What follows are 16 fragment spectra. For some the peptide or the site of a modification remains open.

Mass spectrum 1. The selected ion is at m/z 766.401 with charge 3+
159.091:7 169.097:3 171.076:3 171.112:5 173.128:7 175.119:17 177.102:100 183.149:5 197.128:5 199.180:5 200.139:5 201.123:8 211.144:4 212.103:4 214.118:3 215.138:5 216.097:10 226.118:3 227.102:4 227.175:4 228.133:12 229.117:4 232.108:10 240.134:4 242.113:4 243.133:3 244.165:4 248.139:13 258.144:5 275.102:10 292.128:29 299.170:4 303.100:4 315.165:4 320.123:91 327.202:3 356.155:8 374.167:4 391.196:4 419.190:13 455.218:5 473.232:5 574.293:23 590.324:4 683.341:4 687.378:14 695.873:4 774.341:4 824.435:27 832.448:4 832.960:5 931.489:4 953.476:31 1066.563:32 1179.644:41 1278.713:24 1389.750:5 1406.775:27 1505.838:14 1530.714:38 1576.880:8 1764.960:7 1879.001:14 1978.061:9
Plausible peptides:
1) [+57.0215]-FDVNTSAVQVLIEHIGNLDR [0.65]
2) FD[+57.0215]VNTSAVQVLIEHIGNLDR [0.05]
The peaks do not settle the modification site.
Annotation for the leading candidate: 171.11: int. AV, 175.12: y_1, 177.10: a_1, 199.18: int. LI-28, 200.14: int. VQ-28, 201.12: int. LD-28, 214.12: int. VN, 215.14: int. IE-28, 216.10: int. NT, 227.18: int. LI, 228.13: int. VQ, 229.12: int. LD, 240.13: int. SAV-18, 243.13: int. IE, 258.14: int. SAV, 292.13: a_2, 299.17: int. AVQ, 315.17: int. VNT, 320.12: b_2, 327.20: int. VQV, 374.17: int. NTSA, 391.20: a_3, 419.19: b_3, 574.29: y_5, 590.32: y_10^2, 687.38: y_6, 774.34: b_7-18, 824.44: y_7, 931.49: y_17-17^2, 953.48: y_8, 1066.56: y_9, 1179.64: y_10, 1278.71: y_11, 1389.75: y_12-17, 1406.78: y_12, 1505.84: y_13, 1576.88: y_14, 1764.96: y_16, 1879.00: y_17, 1978.06: y_18

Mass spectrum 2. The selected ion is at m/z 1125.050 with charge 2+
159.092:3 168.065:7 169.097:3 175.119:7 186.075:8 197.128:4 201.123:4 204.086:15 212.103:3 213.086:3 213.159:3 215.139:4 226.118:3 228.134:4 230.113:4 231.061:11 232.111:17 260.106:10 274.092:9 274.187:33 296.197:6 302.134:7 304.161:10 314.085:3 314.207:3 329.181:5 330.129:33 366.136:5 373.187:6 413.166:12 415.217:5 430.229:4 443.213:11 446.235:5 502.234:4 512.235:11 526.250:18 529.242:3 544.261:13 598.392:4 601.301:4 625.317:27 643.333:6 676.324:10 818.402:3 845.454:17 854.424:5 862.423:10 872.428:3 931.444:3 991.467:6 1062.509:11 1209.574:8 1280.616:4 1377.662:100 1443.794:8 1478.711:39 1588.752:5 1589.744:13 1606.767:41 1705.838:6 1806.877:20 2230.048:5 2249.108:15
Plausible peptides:
1) N[+0.9840]DVITVQTPAFAESVTEGDVR [0.98]
Chemical formula: C96H153N25O37
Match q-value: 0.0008
Order not fixed by the main ion series: N1-D2, S14-V15, T16-E17, G18-D19
Annotation: 169.10: int. PA, 175.12: y_1, 197.13: int. IT-18, 201.12: int. TV, 212.10: int. QT-18, 213.16: int. VI, 215.14: int. IT, 228.13: int. VQ, 230.11: int. QT, 231.06: b_2, 274.19: y_2, 296.20: int. VIT-18, 302.13: a_3, 314.21: int. VIT, 329.18: int. TVQ, 330.13: b_3, 415.22: a_4, 430.23: int. TVQT, 443.21: b_4, 446.24: y_4, 526.25: b_5-18, 544.26: b_5, 625.32: b_6-18, 643.33: b_6, 676.32: y_6, 854.42: b_8-18, 862.42: y_8, 872.43: b_8, 991.47: y_9, 1062.51: y_10, 1209.57: y_11, 1280.62: y_12, 1377.66: y_13, 1478.71: y_14, 1588.75: y_15-18, 1589.74: y_15-17, 1606.77: y_15, 1705.84: y_16, 1806.88: y_17

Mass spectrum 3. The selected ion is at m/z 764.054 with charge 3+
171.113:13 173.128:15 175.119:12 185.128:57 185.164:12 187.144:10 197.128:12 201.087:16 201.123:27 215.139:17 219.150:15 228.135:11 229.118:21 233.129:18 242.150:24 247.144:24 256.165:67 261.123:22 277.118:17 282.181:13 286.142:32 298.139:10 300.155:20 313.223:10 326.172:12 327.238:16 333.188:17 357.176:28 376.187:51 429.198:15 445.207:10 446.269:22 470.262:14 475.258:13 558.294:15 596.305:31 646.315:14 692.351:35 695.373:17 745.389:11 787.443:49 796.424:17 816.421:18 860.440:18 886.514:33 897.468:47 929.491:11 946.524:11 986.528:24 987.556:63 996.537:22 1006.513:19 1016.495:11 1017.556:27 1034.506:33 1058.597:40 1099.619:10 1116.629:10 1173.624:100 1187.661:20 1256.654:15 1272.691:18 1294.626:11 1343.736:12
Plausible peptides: not identified

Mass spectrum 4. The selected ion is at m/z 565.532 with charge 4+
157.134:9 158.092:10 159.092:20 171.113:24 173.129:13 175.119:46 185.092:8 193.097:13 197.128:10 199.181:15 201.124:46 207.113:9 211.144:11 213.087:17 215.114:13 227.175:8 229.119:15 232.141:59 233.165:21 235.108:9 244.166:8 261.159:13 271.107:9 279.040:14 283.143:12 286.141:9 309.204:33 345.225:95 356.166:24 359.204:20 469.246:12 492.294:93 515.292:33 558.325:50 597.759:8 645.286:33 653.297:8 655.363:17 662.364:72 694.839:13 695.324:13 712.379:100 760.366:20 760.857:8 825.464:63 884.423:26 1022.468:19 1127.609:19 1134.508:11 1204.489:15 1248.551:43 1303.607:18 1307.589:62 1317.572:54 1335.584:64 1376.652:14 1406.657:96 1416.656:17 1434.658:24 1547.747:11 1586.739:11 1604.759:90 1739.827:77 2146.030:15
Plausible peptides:
1) LGDAVEQGVINNSVLGYFIGR plus a calcium ion in place of two protons (+37.947 Da), site not determined [0.90]
Annotation: 158.09: y_1-17, 171.11: b_2, 175.12: y_1, 215.11: y_2-17, 232.14: y_2, 233.17: int. FI-28, 261.16: int. FI, 286.14: b_3, 345.23: y_3, 492.29: y_4, 655.36: y_5, 712.38: y_6, 825.46: y_7, 1134.51: b_11, 1248.55: b_12, 1307.59: a_13, 1317.57: b_13-18, 1335.58: b_13, 1406.66: a_14, 1416.66: b_14-18, 1434.66: b_14, 1547.75: b_15, 1586.74: b_16-18, 1604.76: b_16, 2146.03: y_20

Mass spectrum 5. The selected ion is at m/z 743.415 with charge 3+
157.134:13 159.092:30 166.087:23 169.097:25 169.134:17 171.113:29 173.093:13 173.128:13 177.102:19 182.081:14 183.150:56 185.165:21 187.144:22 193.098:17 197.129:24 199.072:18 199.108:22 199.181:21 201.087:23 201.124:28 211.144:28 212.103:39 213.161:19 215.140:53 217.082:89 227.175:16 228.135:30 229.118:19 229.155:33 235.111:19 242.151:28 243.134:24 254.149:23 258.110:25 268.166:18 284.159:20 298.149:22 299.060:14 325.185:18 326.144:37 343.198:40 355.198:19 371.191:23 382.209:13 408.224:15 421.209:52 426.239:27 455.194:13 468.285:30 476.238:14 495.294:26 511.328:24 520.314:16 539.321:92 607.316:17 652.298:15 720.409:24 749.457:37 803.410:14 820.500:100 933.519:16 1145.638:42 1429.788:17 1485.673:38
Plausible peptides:
1) APVSALPLAPNNLGGGPIILGAES [0.90]
Chemical formula: C100H166N26O31
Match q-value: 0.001
Order not fixed by the main ion series: A1-P2, P7-L8, P10-N12, L13-G16, P17-I19, L20-S24
Annotation: 169.10: b_2, 212.10: int. GGP, 217.08: y_2-18, 228.14: int. LGG, 242.15: int. LGA, 258.11: int. GAE, 268.17: b_3, 355.20: b_4, 371.19: int. LGAE, 408.22: b_5-18, 426.24: b_5, 468.29: int. PVSAL, 476.24: y_5, 511.33: a_6, 539.32: b_6, 749.46: b_8, 820.50: b_9, 1145.64: b_12, 1429.79: b_16

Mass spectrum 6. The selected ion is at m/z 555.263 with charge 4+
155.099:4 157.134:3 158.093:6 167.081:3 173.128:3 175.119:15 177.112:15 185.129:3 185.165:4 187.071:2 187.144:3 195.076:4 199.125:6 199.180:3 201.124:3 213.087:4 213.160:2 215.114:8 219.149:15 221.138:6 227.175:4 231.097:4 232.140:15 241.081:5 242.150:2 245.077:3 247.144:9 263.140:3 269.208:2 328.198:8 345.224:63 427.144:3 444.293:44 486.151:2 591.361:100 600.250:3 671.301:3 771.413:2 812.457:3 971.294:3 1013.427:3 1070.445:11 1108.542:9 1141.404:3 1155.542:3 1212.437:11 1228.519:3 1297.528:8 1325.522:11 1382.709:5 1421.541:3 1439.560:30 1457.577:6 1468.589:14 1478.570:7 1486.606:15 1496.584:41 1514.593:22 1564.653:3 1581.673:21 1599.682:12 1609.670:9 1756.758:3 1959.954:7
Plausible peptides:
1) EEADEYVDIGALNGIFVLGR and a calcium ion in place of two protons (+37.947 Da), position not fixed by the fragments [0.40]
Annotation: 157.13: int. AL-28, 158.09: y_1-17, 175.12: y_1, 185.13: int. AL, 185.17: int. VL-28, 187.07: int. AD, 213.16: int. VL, 215.11: y_2-17, 219.15: int. FV-28, 231.10: a_2, 232.14: y_2, 241.08: b_2-18, 242.15: int. IGA, 245.08: int. DE, 247.14: int. FV, 263.14: int. YV, 328.20: y_3-17, 345.22: y_3, 427.14: b_4-18, 444.29: y_4, 591.36: y_5, 971.29: b_8-18, 1141.40: b_10-18, 1212.44: b_11-18, 1325.52: b_12-18, 1382.71: y_13, 1439.56: b_13-18, 1457.58: b_13, 1486.61: a_14, 1496.58: b_14-18, 1514.59: b_14, 1609.67: b_15-18, 1959.95: y_18

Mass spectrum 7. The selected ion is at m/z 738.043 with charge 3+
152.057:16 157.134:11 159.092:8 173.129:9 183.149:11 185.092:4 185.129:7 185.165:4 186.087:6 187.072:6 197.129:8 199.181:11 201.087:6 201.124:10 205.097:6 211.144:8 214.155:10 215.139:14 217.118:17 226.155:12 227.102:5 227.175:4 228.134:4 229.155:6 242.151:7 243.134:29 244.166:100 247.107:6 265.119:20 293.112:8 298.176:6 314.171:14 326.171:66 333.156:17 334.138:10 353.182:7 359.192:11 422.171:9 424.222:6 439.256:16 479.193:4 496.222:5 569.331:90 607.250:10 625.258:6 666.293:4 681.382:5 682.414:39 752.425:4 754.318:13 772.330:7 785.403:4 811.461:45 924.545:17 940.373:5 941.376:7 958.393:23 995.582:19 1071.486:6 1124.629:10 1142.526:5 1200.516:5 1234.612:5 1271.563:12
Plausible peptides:
1) ESTMYPKAVQDLC[+57.0215]GWRIR as its M+2 isotope [0.60]
Annotation: 159.09: imm. W, 424.22: y_6^2

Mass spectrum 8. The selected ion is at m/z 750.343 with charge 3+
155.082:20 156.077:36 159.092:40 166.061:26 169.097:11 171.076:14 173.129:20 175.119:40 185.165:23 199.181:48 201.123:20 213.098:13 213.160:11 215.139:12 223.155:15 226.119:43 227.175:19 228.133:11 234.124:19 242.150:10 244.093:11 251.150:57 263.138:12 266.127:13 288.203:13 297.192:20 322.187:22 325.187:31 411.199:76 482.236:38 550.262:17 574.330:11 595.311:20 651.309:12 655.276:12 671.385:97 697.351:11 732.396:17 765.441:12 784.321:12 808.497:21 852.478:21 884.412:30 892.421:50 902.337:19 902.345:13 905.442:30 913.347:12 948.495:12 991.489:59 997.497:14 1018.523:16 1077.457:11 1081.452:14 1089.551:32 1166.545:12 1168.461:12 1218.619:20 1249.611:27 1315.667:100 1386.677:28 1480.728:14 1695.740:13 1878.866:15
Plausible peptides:
1) NQQDGQLEESPGSWPGAGTIR with a sodium ion in place of a proton (+21.982 Da); the site is not settled [0.40]
Annotation: 159.09: imm. W, 175.12: y_1, 288.20: y_2, 574.33: y_6, 671.39: y_7, 1878.87: y_18

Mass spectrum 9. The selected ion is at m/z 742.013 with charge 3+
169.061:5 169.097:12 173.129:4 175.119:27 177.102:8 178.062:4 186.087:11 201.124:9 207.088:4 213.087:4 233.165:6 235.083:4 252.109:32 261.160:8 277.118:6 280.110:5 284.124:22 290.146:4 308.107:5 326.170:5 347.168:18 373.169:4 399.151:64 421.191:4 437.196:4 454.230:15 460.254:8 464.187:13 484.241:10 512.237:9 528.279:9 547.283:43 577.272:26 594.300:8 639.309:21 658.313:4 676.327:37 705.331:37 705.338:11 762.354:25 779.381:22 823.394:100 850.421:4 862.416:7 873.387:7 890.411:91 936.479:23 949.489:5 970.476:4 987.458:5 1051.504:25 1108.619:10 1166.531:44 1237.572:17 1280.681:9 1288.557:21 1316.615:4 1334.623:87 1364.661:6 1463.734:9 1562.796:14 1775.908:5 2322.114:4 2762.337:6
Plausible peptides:
1) [+57.0215]-GHPDLQGQPADDIFESIGDR [0.65]
2) GH[+57.0215]PDLQGQPADDIFESIGDR [0.10]
The peaks do not settle the modification site.
Annotation for the leading candidate: 169.10: int. PA, 173.13: int. SI-28, 175.12: y_1, 186.09: int. QG, 201.12: int. SI, 213.09: int. PD, 233.17: int. IF-28, 252.11: b_2, 261.16: int. IF, 277.12: int. FE, 284.12: int. PAD, 290.15: y_2, 326.17: int. PDL, 347.17: y_3, 373.17: b_7-17^2, 399.15: int. PADD, 437.20: b_8-17^2, 454.23: int. PDLQ, 460.25: y_4, 464.19: b_4, 512.24: int. PADDI, 547.28: y_5, 577.27: b_5, 639.31: int. PDLQGQ, 658.31: y_6-18, 676.33: y_6, 705.33: b_6, 762.35: b_7, 823.39: y_7, 862.42: a_8, 873.39: b_8-17, 890.41: b_8, 936.48: y_8, 987.46: b_9, 1051.50: y_9, 1166.53: y_10, 1237.57: y_11, 1288.56: b_12, 1316.62: y_12-18, 1334.62: y_12

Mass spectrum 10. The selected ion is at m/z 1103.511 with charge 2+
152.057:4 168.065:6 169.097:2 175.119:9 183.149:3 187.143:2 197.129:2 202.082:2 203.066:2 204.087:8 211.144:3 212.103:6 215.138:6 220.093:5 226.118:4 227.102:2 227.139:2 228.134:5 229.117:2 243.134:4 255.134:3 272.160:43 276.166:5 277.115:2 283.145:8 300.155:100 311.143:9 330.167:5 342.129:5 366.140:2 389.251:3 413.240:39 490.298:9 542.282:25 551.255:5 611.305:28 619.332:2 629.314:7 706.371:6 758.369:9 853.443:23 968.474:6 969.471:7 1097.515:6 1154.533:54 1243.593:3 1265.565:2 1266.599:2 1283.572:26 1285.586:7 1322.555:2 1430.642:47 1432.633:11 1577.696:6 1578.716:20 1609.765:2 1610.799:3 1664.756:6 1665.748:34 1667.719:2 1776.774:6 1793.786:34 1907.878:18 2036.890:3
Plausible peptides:
1) [+57.0215]-IEIESFFEGEDFSETLTR [0.70]
Annotation: 175.12: y_1, 187.14: int. TL-28, 197.13: int. TL-18, 215.14: int. TL, 243.13: int. EI, 272.16: a_2, 276.17: y_2, 300.16: b_2, 330.17: int. IES, 389.25: y_3, 413.24: b_3, 490.30: y_4, 542.28: b_4, 611.31: b_5-18, 629.31: b_5, 706.37: y_6, 758.37: b_6-18, 853.44: y_7, 968.47: y_8, 1097.52: y_9, 1154.53: y_10, 1265.57: y_11-18, 1283.57: y_11, 1430.64: y_12, 1664.76: y_14, 1776.77: y_15-17, 1793.79: y_15

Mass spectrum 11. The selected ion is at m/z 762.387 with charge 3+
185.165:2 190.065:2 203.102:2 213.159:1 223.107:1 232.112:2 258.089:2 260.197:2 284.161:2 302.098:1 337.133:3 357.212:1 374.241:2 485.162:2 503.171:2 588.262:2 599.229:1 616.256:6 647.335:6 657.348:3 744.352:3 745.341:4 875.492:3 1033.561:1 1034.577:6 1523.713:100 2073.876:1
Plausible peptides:
1) LVTEM[+57.0215]GTYATQSALSSSRPTK [0.25]
2) LVTE[+57.0215]MGTYATQSALSSSRPTK [0.05]
The peaks do not settle the modification site.
Annotation for the leading candidate: 185.17: a_2, 213.16: b_2, 875.49: y_8, 1033.56: y_10, 1523.71: b_14

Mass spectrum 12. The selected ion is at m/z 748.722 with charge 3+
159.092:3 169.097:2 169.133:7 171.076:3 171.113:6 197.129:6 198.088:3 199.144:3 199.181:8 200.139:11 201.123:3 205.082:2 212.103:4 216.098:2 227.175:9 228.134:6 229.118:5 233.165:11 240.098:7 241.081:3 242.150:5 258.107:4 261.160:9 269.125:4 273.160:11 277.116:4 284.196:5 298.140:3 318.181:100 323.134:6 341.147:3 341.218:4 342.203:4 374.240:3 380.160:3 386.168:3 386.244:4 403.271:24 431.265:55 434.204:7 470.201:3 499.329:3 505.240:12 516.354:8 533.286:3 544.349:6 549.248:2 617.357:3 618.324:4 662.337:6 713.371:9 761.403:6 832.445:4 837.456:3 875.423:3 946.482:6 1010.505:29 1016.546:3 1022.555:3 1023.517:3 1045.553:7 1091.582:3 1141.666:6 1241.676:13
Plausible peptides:
1) [+57.0215]-ASAFALQEQPVVNAVIDDATK [0.75]
Annotation: 198.09: b_2-18, 216.10: b_2, 269.13: b_3-18, 434.20: b_4, 505.24: b_5, 549.25: y_5, 618.32: b_6, 662.34: y_6, 761.40: y_7, 832.45: y_8, 875.42: b_8, 946.48: y_9, 1045.55: y_10, 1241.68: y_12

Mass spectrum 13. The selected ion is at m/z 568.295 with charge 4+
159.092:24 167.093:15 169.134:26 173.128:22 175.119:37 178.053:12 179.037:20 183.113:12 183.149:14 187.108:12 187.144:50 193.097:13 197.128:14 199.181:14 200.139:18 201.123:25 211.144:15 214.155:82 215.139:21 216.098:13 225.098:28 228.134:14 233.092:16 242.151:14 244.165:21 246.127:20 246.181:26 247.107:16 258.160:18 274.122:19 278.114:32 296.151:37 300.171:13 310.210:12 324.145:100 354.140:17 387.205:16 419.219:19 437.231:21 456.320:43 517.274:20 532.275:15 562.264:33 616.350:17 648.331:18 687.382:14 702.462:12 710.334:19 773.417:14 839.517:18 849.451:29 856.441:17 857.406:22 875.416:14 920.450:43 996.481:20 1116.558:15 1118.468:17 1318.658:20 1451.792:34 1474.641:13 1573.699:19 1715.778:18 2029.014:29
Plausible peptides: not identified

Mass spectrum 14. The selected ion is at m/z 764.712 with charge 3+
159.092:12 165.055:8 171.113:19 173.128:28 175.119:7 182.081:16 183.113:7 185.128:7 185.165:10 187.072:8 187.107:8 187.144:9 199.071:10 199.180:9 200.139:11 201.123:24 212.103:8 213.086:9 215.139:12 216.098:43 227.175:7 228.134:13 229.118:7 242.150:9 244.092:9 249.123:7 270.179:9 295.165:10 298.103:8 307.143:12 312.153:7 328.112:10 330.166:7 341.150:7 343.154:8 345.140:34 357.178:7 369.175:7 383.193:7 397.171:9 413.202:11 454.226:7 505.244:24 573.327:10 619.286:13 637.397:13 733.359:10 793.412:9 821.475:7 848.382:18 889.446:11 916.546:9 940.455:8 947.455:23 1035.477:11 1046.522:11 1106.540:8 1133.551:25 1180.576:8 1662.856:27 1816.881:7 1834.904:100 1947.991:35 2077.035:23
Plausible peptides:
1) TNELGDGGVGLVLQGLQNPTC[+57.0215]K + a sodium ion in place of a proton (+21.982 Da) (site open) [0.40]
Annotation: 199.07: b_2-17, 216.10: b_2, 270.18: int. VGL, 307.14: y_2, 328.11: b_3-17, 345.14: b_3, 357.18: int. NEL, 505.24: y_4, 619.29: y_5, 889.45: y_17^2, 1035.48: b_11, 1816.88: y_18-18, 1834.90: y_18, 1947.99: y_19, 2077.04: y_20

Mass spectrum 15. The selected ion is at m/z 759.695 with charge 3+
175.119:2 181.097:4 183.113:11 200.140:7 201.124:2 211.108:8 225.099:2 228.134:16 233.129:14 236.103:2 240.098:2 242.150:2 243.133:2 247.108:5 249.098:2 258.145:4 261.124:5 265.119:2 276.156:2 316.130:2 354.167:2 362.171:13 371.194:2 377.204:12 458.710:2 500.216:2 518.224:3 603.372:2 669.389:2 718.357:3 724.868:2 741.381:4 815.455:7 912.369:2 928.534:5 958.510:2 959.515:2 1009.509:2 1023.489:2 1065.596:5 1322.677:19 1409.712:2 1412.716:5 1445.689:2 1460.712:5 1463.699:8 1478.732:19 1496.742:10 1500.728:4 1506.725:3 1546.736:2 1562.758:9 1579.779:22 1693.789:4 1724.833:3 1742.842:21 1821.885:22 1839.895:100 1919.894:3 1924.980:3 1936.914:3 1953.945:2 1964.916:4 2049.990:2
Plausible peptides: unassigned

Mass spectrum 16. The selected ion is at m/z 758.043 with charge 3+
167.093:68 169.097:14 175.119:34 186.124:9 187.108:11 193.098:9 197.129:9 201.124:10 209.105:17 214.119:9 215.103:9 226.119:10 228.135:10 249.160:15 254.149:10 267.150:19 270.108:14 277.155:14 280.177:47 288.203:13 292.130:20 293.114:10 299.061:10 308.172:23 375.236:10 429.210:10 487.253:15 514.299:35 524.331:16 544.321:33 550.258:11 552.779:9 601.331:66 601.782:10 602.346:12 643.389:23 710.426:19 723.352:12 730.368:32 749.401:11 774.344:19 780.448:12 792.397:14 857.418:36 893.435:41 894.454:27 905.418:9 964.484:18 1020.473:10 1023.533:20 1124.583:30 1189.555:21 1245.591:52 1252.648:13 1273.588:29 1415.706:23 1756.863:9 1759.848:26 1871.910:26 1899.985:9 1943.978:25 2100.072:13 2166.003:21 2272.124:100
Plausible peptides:
1) H[+57.0215]IDTAYVYQTENHVGQAIR [0.45]
2) [+57.0215]-HIDTAYVYQTENHVGQAIR [0.20]
The peaks do not settle the modification site.
Annotation for the leading candidate: 167.09: a_1, 175.12: y_1, 280.18: a_2, 288.20: y_2, 308.17: b_2, 429.21: b_7^2, 544.32: y_5, 643.39: y_6, 780.45: y_7, 857.42: b_7, 1020.47: b_8, 1023.53: y_9, 1124.58: y_10, 1252.65: y_11, 1415.71: y_12, 2272.12: precursor

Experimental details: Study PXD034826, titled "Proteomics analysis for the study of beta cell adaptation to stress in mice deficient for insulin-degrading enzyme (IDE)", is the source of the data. The sample is from Mus musculus. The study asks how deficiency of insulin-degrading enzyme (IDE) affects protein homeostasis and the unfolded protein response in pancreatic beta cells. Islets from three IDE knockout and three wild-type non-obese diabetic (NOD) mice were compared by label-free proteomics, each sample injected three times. Protease for the digest: trypsin. The instrument in this experiment was timsTOF. Note that fragments of known charge are reported as if singly charged.